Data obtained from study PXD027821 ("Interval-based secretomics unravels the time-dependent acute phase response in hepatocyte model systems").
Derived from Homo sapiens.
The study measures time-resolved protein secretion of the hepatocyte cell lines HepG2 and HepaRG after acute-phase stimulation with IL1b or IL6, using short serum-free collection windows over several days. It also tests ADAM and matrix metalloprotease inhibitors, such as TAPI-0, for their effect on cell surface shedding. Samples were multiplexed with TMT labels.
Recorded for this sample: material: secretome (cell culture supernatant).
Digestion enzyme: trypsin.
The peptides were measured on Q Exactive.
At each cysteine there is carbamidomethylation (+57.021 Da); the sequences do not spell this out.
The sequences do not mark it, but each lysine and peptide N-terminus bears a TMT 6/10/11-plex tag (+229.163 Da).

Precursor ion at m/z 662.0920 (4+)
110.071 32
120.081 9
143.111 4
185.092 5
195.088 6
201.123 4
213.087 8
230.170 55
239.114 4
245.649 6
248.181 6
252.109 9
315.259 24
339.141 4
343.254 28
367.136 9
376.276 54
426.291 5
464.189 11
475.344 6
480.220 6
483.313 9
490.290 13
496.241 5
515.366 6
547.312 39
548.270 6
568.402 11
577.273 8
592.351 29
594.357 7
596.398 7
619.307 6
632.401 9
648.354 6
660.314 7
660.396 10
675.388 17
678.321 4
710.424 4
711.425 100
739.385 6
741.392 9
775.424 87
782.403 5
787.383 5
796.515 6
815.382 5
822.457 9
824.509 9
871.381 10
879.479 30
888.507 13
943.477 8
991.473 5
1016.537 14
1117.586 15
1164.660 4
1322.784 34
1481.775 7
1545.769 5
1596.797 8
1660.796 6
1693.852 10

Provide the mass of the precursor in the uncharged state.
Evaluating 4 × (m/z − 1.00728) gives 2644.339 Da.

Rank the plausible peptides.
IM(ox)GLDLPDGGHLTHGFM(ox)TDK (almost certain)

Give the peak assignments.
| m/z | ion |
|---|---|
| 376.276 | y1+ |
| 592.351 | y3+ |
| 739.385 | y4+ |
| 943.477 | y6+ |
| 1545.769 | y12+ |
| 1660.796 | y13+ |
| 343.254 | b1+ |
| 490.290 | b2+ |
| 547.312 | b3+ |
| 660.396 | b4+ |
| 775.424 | b5+ |
| 888.507 | b6+ |
| 675.388 | y4-CH4SO+ |
| 822.457 | y5-CH4SO+ |
| 879.479 | y6-CH4SO+ |
| 1016.537 | y7-CH4SO+ |
| 1117.586 | y8-CH4SO+ |
| 1481.775 | y12-CH4SO+ |
| 1596.797 | y13-CH4SO+ |
| 1693.852 | y14-CH4SO+ |
| 426.291 | b2-CH4SO+ |
| 483.313 | b3-CH4SO+ |
| 596.398 | b4-CH4SO+ |
| 711.425 | b5-CH4SO+ |
| 824.509 | b6-CH4SO+ |
| 315.259 | a1+ |
| 632.401 | a4+ |
| 185.092 | internal PD-CO |
| 195.088 | internal GH |
| 213.087 | internal PD |
| 239.114 | internal TH |
| 252.109 | internal GGH |
| 367.136 | internal DGGH |
| 464.189 | internal PDGGH |
| 577.273 | internal PDGGHL |
| 110.071 | Imm-H |
| 120.081 | Imm-F |
| 230.170 | tag ion |

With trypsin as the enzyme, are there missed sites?
None.

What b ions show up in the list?
b1, b2, b3, b4, b5 and b6.

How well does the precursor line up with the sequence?
The calculated m/z is 662.0921, so the error is -0.2 ppm.

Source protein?
Serine hydroxymethyltransferase, cytosolic (SHMT1, P34896), residues 138 to 157.